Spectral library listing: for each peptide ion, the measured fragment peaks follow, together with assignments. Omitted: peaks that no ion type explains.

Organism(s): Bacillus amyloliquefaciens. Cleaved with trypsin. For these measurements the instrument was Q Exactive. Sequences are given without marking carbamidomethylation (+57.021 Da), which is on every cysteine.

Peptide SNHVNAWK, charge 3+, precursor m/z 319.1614
110.071 100 immonium H
129.102 55 y1-H2O
130.086 60 y1-NH3
147.112 67 y1
159.091 68 immonium W
316.166 8 y2-NH3
321.130 21 b3-H2O
322.111 23 b3-NH3
333.193 24 y2
339.140 27 b3
351.176 11 int. NHV
377.703 8 y6++
404.227 11 y3
421.181 11 b4-NH3
426.211 8 y7-NH3++
438.209 10 b4
501.244 8 y4-NH3
518.270 6 y4
617.337 10 y5
Confidence: 0.90

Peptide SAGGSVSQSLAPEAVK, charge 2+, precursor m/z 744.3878
129.102 18 y1-H2O
130.086 6 y1-NH3
131.082 24 a2
147.113 23 y1
159.077 9 b2
202.081 8 int. GGS
216.098 18 b3
227.102 10 int. PE
246.180 5 y2
255.108 5 b4-H2O
273.117 6 b4
298.140 19 int. APE
342.142 17 b5-H2O
360.151 7 b5
397.208 10 int. PEAV
441.208 9 b6-H2O
543.316 100 y5
546.253 5 b7
614.350 35 y6
727.438 11 y7
814.469 37 y8
925.499 9 y9-NH3
942.515 18 y9
1012.526 6 y10-NH3
1029.564 96 y10
1128.626 7 y11
Confidence: 0.99

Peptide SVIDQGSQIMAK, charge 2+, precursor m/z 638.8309
101.071 10 immonium Q
129.102 11 y1-H2O
130.086 8 y1-NH3
147.113 13 y1
159.113 100 a2
187.108 59 b2
200.138 3 y2-H2O
201.124 3 y2-NH3
216.096 3 int. SQ
218.150 18 y2
229.117 12 int. ID
244.093 4 int. DQ
273.117 5 int. QGS
300.191 4 b3
349.189 14 y3
357.178 3 int. IDQ
386.203 4 int. GSQI
422.720 10 y8-H2O++
462.275 11 y4
590.336 2 y5
629.824 3 parent-H2O++
677.367 4 y6
734.386 35 y7
845.422 15 y8-NH3
862.439 23 y8
959.471 3 y9-H2O
960.440 5 y9-NH3
977.474 55 y9
1090.553 20 y10
Confidence: 0.99